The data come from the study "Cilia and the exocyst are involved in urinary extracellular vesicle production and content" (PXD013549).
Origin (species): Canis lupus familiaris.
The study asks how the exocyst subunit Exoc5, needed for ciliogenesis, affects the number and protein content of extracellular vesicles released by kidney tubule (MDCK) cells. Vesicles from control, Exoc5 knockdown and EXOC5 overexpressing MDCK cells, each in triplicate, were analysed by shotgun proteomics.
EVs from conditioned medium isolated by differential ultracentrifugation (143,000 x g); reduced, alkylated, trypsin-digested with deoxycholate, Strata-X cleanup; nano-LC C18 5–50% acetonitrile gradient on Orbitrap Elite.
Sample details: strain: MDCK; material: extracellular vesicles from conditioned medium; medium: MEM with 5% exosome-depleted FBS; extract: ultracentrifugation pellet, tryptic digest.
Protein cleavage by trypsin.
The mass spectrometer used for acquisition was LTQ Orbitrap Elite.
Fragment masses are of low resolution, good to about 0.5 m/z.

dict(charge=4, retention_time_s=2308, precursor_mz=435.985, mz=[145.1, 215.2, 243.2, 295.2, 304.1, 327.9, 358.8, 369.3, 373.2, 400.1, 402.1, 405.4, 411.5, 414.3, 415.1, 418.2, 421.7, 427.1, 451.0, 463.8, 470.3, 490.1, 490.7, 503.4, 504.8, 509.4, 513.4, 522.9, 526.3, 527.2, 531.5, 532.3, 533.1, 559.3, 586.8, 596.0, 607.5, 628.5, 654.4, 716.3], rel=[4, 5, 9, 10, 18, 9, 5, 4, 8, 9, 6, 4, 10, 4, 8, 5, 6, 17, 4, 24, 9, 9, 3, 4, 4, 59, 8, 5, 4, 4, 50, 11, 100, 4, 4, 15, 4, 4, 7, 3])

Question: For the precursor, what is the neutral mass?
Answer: The calculation (m/z − 1.00728) × 4 returns 1739.911 Da.

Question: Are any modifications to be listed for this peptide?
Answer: No, there is none to report.

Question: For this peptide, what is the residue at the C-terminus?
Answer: The residue is lysine (K).

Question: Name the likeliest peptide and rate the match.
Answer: GSAGGKEEVSGKPALPEK
Est. probability: 99%

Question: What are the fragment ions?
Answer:
| m/z | ion |
|---|---|
| 373.2 | y3 |
| 654.4 | y6 |
| 327.9 | y6++ |
| 463.8 | y9++ |
| 513.4 | y10++ |
| 509.4 | y15+++ |
| 533.1 | y16+++ |
| 145.1 | b2 |
| 716.3 | b8 |
| 358.8 | b8++ |
| 628.5 | b14++ |

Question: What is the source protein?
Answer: Ladinin 1 (A0A8C0QCZ5), residues 307 to 324 (not unique: other genes encoding it, 7).